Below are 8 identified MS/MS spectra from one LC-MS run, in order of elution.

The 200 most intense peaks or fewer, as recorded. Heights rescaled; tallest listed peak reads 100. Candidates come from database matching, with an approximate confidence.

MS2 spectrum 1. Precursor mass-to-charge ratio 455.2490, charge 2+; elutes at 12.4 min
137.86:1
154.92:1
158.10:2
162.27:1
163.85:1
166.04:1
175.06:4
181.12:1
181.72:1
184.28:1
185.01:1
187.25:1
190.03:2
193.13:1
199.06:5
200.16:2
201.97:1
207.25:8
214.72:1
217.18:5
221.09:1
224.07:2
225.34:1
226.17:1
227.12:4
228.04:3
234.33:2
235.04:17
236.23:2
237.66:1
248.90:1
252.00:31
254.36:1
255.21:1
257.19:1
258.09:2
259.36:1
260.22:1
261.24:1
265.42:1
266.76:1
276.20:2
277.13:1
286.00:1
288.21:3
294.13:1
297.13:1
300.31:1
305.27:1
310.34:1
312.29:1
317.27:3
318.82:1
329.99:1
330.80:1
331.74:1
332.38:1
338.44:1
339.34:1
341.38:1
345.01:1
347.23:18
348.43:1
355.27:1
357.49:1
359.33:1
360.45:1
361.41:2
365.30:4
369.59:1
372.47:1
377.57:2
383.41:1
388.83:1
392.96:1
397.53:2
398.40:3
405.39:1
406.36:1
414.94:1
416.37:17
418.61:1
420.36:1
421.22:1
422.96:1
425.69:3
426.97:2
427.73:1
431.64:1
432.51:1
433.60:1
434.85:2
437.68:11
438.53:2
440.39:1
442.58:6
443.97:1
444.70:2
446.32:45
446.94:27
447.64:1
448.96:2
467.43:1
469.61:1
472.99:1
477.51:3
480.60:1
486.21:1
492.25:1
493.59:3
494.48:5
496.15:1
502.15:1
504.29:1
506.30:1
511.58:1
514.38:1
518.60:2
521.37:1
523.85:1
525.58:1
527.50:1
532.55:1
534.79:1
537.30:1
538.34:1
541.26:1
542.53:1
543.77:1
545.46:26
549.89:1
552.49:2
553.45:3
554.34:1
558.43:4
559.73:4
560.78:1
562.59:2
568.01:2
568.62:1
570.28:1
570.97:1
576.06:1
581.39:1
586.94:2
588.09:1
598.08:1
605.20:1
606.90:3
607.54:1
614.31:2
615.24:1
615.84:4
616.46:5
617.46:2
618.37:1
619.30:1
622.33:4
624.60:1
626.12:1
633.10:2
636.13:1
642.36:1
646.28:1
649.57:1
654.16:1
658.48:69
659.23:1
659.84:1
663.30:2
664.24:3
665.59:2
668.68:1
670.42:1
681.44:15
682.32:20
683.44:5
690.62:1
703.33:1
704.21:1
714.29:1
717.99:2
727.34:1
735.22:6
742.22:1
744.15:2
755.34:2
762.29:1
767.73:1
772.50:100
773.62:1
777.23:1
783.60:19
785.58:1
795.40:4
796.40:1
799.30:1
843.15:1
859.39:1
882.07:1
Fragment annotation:
y1 +R: 175.06
y2 +I: 288.21
y3 +Q: 416.37
y4 +E: 545.46
y5 +L: 658.48
y6 +N: 772.50
b2 +HN: 252.00
b3 +L: 365.30
b4 +E: 494.48
b5 +Q: 622.33
y3-H2O: 398.40
b2-NH3: 235.04
b3-H2O: 347.23
a2: 224.07
p-H2O++: 446.32
y6 13C: 773.62
Call: HNLEQIR (99%)
Precursor error: +0.7 ppm | Explained intensity: 52% | Bond coverage: 6 of 6 | Protein: Valine--tRNA ligase (valS, A0ABY6HJ59) | Position in protein: 291-297 | Measured neutral mass: 908.483 Da

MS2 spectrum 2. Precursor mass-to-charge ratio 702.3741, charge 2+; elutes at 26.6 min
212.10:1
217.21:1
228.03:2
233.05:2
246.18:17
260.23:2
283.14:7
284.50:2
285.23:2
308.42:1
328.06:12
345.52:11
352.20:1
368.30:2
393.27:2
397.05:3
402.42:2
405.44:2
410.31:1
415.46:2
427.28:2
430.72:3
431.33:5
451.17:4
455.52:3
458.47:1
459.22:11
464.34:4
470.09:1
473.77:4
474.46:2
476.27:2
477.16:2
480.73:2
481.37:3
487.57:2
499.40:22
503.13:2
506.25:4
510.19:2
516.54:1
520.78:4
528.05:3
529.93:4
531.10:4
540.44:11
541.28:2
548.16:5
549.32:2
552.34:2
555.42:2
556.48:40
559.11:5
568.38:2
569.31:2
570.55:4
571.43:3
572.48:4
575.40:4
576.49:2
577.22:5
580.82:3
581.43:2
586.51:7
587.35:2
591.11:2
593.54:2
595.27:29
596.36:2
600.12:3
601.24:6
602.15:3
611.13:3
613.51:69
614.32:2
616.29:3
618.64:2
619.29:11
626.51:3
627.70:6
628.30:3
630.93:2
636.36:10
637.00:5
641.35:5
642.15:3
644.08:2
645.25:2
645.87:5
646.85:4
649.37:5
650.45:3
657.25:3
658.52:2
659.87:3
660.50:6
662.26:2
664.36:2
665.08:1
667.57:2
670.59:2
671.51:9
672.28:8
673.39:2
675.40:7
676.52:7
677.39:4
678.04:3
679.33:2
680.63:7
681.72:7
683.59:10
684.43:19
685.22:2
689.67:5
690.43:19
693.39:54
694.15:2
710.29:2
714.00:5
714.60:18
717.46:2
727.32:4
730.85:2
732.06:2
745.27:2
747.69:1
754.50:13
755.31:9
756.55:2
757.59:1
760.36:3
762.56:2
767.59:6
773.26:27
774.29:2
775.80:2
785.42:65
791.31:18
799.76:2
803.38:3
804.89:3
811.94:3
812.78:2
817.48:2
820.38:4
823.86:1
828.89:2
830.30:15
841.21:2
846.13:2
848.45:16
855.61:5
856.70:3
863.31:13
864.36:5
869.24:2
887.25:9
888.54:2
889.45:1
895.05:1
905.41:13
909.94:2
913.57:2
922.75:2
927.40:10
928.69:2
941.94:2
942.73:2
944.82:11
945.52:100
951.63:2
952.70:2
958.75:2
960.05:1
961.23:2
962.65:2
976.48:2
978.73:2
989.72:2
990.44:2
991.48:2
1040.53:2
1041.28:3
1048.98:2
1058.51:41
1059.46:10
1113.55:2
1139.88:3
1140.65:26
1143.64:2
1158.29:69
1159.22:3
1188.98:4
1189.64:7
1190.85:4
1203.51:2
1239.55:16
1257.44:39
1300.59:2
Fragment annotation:
y2 +VK: 246.18
y3 +V: 345.52
y5 +PG: 499.40
y6 +G: 556.48
y7 +G: 613.51
y8 +T: 714.60
y9 +A: 785.42
y10 +C[Carbamidomethyl]: 945.52
y11 +L: 1058.51
y12 +M: 1189.64
b4: 459.22
b5 +C[Carbamidomethyl]: 619.29
b6 +A: 690.43
b7 +T: 791.31
b8 +G: 848.45
b9 +G: 905.41
b13: 1257.44
y5-H2O: 481.37
b3-H2O: 328.06
b5-H2O: 601.24
b7-H2O: 773.26
b8-H2O: 830.30
b12-H2O: 1140.65
b13-H2O: 1239.55
a4: 431.33
p-H2O++: 693.39
b5-H2O 13C: 602.15
y7 13C: 614.32
b7-H2O 13C: 774.29
Call: ITMLC[Carbamidomethyl]ATGGPGVVK (99%)
Precursor error: +1.7 ppm | Explained intensity: 51% | Bond coverage: 11 of 13 | Protein: Aldehyde dehydrogenase EutE (sucD, A0A1F2PGT7) | Position in protein: 217-230 | Measured neutral mass: 1402.734 Da

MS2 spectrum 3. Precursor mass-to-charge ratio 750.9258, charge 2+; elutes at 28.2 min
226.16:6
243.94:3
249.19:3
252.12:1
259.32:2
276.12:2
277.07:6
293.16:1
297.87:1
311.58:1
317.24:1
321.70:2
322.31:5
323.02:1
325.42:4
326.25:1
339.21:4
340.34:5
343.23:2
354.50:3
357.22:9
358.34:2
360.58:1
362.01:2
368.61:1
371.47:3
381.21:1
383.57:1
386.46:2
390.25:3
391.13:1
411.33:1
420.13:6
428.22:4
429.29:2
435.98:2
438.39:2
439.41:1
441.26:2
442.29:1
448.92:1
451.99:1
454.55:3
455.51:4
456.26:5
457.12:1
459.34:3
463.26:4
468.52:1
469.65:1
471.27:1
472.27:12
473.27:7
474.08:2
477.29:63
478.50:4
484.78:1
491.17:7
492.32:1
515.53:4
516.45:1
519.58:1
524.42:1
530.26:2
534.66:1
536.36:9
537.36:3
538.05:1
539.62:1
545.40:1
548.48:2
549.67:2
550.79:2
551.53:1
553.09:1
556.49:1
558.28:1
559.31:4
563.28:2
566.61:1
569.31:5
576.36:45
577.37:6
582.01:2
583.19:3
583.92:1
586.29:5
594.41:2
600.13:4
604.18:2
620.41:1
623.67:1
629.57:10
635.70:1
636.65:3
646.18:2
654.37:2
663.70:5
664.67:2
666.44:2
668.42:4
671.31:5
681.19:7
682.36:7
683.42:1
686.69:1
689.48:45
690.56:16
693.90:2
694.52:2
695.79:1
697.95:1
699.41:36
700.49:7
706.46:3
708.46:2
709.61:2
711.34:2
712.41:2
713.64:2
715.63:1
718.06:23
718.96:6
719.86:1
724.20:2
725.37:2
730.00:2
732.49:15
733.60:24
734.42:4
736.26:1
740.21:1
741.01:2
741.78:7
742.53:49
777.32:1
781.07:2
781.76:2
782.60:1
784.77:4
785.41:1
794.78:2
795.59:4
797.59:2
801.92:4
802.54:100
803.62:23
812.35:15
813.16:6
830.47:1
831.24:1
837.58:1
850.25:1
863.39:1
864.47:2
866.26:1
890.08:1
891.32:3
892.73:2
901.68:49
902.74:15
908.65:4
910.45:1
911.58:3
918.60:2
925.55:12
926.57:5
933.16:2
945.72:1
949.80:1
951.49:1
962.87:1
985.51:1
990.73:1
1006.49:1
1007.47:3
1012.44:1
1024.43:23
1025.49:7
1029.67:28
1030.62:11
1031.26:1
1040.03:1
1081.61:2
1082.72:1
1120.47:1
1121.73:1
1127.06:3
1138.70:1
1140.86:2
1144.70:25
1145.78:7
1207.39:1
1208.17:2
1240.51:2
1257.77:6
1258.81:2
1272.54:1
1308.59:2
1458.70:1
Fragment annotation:
y2 +TR: 276.12
y5 +GGS: 477.29
y6 +V: 576.36
y7 +L: 689.48
y8 +I: 802.54
y9 +V: 901.68
y10 +K: 1029.67
y11 +D: 1144.70
y12 +L: 1257.77
y12++: 629.57
b3 +NEL: 357.22
b4 +D: 472.27
b6 +KV: 699.41
b7 +I: 812.35
b8 +L: 925.55
y5-H2O: 459.34
y6-NH3: 559.31
b2-H2O: 226.16
b3-H2O: 339.21
b3-NH3: 340.34
b6-NH3: 682.36
b8-NH3: 908.65
b3 13C: 358.34
y6 13C: 577.37
b6-NH3 13C: 683.42
y7 13C: 690.56
b6 13C: 700.49
y8 13C: 803.62
b7 13C: 813.16
y9 13C: 902.74
b8 13C: 926.57
y10 13C: 1030.62
y11 13C: 1145.78
y12 13C: 1258.81
Call: NELDKVILVGGSTR (99%)
Precursor error: +4.2 ppm | Explained intensity: 55% | Bond coverage: 9 of 13 | Measured neutral mass: 1499.837 Da

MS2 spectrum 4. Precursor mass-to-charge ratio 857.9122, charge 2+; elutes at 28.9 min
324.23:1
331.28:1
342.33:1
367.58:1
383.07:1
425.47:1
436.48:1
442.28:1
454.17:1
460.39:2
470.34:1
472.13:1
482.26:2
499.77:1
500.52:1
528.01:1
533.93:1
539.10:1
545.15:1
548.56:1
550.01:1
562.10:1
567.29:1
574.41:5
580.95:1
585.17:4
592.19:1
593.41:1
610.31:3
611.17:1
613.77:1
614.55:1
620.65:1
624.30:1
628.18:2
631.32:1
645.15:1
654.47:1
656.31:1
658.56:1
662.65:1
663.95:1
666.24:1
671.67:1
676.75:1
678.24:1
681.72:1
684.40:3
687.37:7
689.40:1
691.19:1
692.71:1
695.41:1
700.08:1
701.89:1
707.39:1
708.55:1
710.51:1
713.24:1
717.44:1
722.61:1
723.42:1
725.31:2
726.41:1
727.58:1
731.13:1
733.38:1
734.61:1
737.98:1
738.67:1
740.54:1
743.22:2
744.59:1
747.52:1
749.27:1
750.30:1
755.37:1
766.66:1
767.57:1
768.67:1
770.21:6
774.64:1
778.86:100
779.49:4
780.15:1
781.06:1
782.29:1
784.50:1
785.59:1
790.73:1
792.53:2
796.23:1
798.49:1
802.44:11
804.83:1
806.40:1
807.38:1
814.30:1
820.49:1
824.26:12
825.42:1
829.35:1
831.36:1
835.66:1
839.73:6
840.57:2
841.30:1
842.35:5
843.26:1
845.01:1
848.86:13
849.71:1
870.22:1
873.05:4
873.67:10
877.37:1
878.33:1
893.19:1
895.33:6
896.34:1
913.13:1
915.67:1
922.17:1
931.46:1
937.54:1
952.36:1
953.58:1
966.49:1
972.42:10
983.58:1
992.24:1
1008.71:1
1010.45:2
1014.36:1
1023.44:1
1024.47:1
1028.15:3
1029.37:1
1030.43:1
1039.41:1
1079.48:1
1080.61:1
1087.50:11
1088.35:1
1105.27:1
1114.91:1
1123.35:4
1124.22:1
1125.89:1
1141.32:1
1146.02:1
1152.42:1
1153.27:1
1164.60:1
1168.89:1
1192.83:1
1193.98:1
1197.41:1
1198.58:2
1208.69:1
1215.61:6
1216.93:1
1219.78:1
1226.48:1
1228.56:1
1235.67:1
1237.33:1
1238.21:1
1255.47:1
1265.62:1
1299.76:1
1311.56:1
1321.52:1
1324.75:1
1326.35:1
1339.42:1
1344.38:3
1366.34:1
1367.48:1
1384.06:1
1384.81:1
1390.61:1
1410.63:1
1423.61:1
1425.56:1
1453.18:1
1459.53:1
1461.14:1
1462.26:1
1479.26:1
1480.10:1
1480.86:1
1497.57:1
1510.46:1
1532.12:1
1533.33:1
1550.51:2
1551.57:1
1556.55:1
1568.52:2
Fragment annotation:
y5: 574.41
y6 +L: 687.37
y7 +D: 802.44
y8 +A: 873.67
y9 +V: 972.42
y10 +D: 1087.50
y11 +Q: 1215.61
y14++ +PDE: 778.86
b8: 842.35
b10 +AD: 1028.15
b5-H2O: 482.26
b6-H2O: 610.31
b7-H2O: 725.31
b8-H2O: 824.26
b9-H2O: 895.33
b11-H2O: 1123.35
p-H2O++: 848.86
b6-H2O 13C: 611.17
b7-H2O 13C: 726.41
b8-H2O 13C: 825.42
b8 13C: 843.26
b9-H2O 13C: 896.34
y10 13C: 1088.35
b11-H2O 13C: 1124.22
Call: GTPDEQDVADLNELAK (99%)
Precursor error: +2.4 ppm | Explained intensity: 65% | Bond coverage: 8 of 15 | Protein: FprA family A-type flavoprotein (fprA, A0A1F2PGH9) | Position in protein: 373-388 | Measured neutral mass: 1713.810 Da

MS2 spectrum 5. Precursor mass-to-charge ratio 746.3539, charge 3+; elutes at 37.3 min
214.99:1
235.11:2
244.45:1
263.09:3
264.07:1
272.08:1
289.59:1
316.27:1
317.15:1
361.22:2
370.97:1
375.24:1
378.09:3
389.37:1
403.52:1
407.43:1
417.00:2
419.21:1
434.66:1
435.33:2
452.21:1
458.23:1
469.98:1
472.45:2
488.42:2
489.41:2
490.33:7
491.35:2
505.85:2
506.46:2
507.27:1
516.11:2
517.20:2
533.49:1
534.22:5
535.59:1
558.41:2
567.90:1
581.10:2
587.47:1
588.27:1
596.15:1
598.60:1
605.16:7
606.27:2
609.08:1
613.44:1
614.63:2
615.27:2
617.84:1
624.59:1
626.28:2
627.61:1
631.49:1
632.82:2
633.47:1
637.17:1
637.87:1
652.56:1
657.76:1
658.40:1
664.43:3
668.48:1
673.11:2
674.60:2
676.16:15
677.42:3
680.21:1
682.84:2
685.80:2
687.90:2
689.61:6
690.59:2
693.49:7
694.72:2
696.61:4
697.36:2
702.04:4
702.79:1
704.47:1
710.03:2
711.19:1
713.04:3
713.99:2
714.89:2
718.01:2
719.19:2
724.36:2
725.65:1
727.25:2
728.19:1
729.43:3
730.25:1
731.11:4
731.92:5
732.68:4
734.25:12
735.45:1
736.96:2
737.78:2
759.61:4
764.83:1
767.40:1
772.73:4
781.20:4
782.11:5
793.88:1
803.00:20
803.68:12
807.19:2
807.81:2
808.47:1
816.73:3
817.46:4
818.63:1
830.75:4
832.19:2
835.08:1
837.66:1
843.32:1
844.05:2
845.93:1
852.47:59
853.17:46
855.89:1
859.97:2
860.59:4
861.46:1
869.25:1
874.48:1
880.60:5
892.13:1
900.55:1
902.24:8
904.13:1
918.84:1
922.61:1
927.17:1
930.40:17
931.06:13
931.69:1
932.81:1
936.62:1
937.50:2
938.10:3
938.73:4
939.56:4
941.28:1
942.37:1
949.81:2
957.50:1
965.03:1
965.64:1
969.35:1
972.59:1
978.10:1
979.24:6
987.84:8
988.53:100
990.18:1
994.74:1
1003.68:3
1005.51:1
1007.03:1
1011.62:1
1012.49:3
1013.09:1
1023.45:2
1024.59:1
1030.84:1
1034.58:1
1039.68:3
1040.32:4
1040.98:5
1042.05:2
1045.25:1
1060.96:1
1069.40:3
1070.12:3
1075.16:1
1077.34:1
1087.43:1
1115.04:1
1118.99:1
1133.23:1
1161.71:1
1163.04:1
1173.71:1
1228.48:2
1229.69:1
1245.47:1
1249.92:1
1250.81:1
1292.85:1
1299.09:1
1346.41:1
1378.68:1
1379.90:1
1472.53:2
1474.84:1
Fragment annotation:
y4: 490.33
y5 +D: 605.16
y6 +A: 676.16
y14++: 803.00
y15++ +V: 852.47
y17++ +GV: 930.40
y18++ +D: 987.84
y19++ +Y: 1069.40
b2 +VY: 263.09
b3 +D: 378.09
b4 +G: 435.33
b5 +V: 534.22
b18++: 1003.68
b6-H2O: 615.27
a2: 235.11
y4 13C: 491.35
y5 13C: 606.27
Call: VYDGVVSDEIHYLAADEEGR (99%)
Precursor error: +5.1 ppm | Explained intensity: 25% | Bond coverage: 10 of 19 | Protein: DNA-directed RNA polymerase subunit beta (rpoB, A0A1F2PEM3) | Position in protein: 575-594 | Measured neutral mass: 2236.040 Da

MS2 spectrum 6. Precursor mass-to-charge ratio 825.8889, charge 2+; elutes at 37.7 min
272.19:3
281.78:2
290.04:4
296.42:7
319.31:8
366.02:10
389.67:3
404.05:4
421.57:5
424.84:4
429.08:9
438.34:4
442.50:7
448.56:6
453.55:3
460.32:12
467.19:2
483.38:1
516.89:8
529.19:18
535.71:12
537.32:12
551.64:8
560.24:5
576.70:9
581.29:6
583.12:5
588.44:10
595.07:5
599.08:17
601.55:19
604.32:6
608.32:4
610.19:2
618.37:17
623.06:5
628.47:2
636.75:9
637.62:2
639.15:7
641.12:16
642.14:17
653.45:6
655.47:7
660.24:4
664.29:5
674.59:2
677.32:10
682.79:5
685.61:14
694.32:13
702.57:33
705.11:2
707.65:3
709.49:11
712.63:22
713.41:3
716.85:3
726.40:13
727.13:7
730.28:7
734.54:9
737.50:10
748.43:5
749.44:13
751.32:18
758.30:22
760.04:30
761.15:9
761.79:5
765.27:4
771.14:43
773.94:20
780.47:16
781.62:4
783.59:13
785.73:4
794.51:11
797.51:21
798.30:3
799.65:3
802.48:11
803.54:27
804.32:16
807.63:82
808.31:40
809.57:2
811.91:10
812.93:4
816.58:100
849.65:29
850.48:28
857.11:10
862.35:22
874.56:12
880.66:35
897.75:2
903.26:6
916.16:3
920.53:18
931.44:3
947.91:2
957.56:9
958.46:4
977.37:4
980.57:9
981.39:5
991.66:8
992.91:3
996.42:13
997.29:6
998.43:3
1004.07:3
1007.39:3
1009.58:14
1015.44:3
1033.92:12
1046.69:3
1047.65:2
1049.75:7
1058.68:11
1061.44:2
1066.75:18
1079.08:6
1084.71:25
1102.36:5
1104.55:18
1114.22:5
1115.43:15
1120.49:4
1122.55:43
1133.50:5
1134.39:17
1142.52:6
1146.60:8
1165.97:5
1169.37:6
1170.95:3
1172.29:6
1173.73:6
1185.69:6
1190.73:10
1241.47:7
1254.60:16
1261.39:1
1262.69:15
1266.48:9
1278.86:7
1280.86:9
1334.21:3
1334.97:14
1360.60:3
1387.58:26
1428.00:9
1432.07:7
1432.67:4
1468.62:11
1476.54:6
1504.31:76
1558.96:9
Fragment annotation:
y7: 751.32
y8 +E: 880.66
y9 +E: 1009.58
y10 +L: 1122.55
b5: 529.19
b6 +L: 642.14
b7 +E: 771.14
b9 +ED: 1015.44
y6-H2O: 618.37
y8-H2O: 862.35
y10-H2O: 1104.55
b11-H2O: 1169.37
p-H2O++: 816.58
Call: [Gln->pyro-Glu]-QTC[Carbamidomethyl]GVLEEDTAFGIK (99%)
Precursor error: +1.5 ppm | Explained intensity: 20% | Bond coverage: 5 of 14 | Protein: Aldehyde-alcohol dehydrogenase (adhE, A0A136WFY6) | Position in protein: 100-114 | Measured neutral mass: 1649.763 Da

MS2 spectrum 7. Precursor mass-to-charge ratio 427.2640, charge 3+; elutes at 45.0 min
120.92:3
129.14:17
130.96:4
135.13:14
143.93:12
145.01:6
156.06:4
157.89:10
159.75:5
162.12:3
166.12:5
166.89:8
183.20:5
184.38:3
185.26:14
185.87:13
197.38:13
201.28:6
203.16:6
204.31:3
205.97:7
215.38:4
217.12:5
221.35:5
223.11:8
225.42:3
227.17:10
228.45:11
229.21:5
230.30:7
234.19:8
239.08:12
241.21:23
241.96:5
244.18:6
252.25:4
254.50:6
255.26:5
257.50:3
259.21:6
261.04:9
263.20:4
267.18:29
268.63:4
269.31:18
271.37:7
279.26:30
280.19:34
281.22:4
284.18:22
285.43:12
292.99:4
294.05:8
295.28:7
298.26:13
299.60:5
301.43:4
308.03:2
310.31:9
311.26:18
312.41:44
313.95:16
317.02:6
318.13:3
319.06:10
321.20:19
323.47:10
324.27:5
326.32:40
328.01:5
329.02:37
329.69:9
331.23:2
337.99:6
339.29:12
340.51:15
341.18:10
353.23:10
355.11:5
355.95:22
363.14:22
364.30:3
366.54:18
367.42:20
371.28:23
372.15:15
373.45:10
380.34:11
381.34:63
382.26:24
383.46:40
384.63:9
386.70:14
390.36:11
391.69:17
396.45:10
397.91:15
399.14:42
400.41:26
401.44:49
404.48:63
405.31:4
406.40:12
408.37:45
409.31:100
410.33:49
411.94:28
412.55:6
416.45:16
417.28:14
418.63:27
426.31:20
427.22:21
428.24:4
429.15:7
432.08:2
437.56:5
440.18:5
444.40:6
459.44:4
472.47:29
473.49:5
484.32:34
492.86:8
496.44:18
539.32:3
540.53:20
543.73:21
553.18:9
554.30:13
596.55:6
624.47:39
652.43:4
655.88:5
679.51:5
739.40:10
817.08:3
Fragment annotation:
y3 +IIR: 401.44
y4 +A: 472.47
y6++ +IA: 329.02
y11++: 540.53
b7: 624.47
y3-H2O: 383.46
y3-H2O 13C: 384.63
y4 13C: 473.49
Call: AEIPAAAIAAIIR (90%)
Precursor error: +3.3 ppm | Explained intensity: 12% | Bond coverage: 4 of 12 | Protein: Phenylalanine--tRNA ligase beta subunit (pheT, A0ABY6HKW3) | Position in protein: 714-726 | Measured neutral mass: 1278.770 Da

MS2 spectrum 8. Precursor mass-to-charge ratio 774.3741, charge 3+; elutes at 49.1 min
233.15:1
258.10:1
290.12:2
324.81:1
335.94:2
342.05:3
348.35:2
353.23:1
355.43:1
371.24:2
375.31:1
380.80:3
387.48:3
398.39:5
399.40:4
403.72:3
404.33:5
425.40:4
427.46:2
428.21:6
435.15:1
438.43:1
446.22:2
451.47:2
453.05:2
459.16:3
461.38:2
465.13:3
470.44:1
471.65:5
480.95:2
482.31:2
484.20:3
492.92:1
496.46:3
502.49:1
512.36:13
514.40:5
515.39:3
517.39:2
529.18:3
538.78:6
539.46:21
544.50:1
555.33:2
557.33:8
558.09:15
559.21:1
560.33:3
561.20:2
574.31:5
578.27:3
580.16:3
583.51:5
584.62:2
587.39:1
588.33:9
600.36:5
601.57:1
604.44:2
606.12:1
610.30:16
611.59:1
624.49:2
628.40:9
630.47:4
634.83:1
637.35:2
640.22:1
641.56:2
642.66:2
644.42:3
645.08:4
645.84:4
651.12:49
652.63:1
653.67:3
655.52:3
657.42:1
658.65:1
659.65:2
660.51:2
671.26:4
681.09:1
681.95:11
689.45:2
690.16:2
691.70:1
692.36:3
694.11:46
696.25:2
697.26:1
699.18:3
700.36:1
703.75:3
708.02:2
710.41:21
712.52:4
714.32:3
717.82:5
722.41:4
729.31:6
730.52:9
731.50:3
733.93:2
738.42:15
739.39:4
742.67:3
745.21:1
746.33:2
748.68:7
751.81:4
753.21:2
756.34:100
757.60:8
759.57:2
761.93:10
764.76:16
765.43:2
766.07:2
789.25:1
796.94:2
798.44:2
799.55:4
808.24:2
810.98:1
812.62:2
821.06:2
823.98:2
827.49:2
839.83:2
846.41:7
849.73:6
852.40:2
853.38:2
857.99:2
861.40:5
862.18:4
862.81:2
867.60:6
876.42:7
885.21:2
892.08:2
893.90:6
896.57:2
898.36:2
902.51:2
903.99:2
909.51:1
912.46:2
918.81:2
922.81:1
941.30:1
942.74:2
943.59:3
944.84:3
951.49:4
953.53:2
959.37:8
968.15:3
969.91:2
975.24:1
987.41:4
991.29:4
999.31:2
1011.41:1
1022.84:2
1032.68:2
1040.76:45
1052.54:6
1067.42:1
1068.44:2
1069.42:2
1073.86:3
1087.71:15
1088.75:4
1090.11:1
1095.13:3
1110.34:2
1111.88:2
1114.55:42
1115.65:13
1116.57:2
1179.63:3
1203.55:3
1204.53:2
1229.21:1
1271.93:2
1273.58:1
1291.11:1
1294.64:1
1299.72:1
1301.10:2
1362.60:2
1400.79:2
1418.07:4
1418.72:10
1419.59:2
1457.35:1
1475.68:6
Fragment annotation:
y4: 404.33
y5 +L: 517.39
y6 +A: 588.33
y10: 846.41
b12: 1362.60
b12++: 681.95
b13 +I: 1475.68
b13++: 738.42
y22-H2O++ or b22++: 1087.71
Call: EM[Oxidation]AEFGPDWIVAIGGGSALDAAK (90%)
Precursor error: -1.8 ppm | Explained intensity: 8% | Bond coverage: 5 of 22 | Protein: Iron-containing alcohol dehydrogenase (FXB42_01820, A0A5D0WWM4) | Position in protein: 80-102 | Measured neutral mass: 2320.100 Da

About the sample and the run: Organisms in this study: Acetobacterium wieringae and Anaerotignum neopropionicum DSM 3847. Recorded for this sample: strain: Acetobacterium wieringae strain JM + Anaerotignum neopropionicum DSM 3847; material: cell pellet; treatment: carbon monoxide with 20 mM acetate; medium: basal medium with 1 mM formate, 0.1 g/L yeast extract, 20 mM acetate, CO/N2/CO2 (50:30:20) headspace; time: day 4; extract: SDS lysate, in-gel trypsin digest; fraction: gel slice 1. The digestion used trypsin. Mass spectrometer: LTQ Orbitrap. Fragmentation method: CID. Fragment tolerance: 0.5 m/z.